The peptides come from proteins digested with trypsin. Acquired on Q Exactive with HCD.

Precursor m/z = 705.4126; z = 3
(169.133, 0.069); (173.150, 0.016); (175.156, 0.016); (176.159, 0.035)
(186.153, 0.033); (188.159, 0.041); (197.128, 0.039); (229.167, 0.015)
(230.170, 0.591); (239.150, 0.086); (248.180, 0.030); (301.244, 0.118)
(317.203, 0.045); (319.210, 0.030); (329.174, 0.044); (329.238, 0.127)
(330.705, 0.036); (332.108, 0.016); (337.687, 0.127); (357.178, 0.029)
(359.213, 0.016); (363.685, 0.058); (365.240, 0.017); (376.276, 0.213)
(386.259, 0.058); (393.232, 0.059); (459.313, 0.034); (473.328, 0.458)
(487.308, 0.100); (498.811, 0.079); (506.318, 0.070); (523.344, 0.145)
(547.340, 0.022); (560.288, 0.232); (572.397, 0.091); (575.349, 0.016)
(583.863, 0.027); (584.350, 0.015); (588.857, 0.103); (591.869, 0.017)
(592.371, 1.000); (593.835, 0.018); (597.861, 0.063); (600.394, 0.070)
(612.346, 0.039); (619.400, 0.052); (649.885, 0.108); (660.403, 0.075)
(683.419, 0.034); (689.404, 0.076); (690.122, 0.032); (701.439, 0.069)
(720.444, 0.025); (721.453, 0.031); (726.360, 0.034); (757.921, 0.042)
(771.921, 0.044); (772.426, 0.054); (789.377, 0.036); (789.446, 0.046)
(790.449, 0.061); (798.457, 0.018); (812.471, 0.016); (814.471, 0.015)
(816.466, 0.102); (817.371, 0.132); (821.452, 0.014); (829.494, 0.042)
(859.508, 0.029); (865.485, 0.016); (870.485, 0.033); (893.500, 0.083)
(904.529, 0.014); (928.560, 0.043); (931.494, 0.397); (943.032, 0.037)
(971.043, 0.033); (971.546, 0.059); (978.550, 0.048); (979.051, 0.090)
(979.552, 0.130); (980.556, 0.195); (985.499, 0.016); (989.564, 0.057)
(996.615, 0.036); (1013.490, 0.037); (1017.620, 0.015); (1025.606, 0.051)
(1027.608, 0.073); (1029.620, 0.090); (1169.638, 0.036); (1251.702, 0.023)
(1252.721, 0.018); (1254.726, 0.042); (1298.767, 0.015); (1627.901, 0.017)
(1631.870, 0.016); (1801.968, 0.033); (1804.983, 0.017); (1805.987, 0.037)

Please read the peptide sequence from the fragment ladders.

The neutral mass of the precursor (m/z 705.4126, 3+) is 2113.216 Da.

y ladder (C-terminus first), start = water + proton (19.018):
y1 376.276: +357.258 = K(+229.16)
y2 473.328: +97.052 = P
y3 572.397: +99.069 = V
y5 829.494: +257.097 = a gap that may be A + W, or C(+57.02) + P, or E + Q (this step gives no order)
y6 928.560: +99.066 = V
y 1298.767: +370.207 = an unread stretch
Last y ion to whole peptide (MH+): 815.46 = an unread stretch

The b ions, taken from the N-terminus, build up from a proton (1.007):
b1 329.238: +328.231 = V with the terminal +229.16
b2 386.259: +57.021 = G
b3 487.308: +101.049 = T
b4 600.394: +113.086 = L/I
b5 701.439: +101.045 = T
b6 816.466: +115.027 = D
b7 931.494: +115.028 = D

Given the precursor mass, the b ion at 931.494 and the y ion at 928.560 break bonds that are 255.18 apart: a gap that may be R + V (this step gives no order)

Sequence with mass gaps: (tmt)-VGTLTDD[255.18]V[257.097]VPK(tmt). I and L are not distinguished.

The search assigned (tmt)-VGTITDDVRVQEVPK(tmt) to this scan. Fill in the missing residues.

Gap 255.18 -> VR (255.170)
Gap 257.097 -> QE (257.101)
The peptide's calculated mass is 2113.215 Da.

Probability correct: 99%
What each peak is: VP-CO internal 169.133, VP internal 197.128, intact tag 230.170, a1 301.244, b1 329.238, TDD internal 332.108, VQE internal 357.178, y1 376.276, b2 386.259, a3 459.313, y2 473.328, b3 487.308, y3 572.397, y8-NH3 2+ 583.863, y8 2+ 592.371, b9 2+ 593.835, b4 600.394, y9 2+ 649.885, b5 701.439, y11 2+ 757.921, b12 2+ 771.921, b12 2+ 13C 772.426, b6-H2O 798.457, y5-NH3 812.471, y12 2+ 814.471, b6 816.466, b13 2+ 821.452, y5 829.494, y14 2+ 893.500, y6 928.560, b7 931.494, b9-NH3 1169.638, y9 1298.767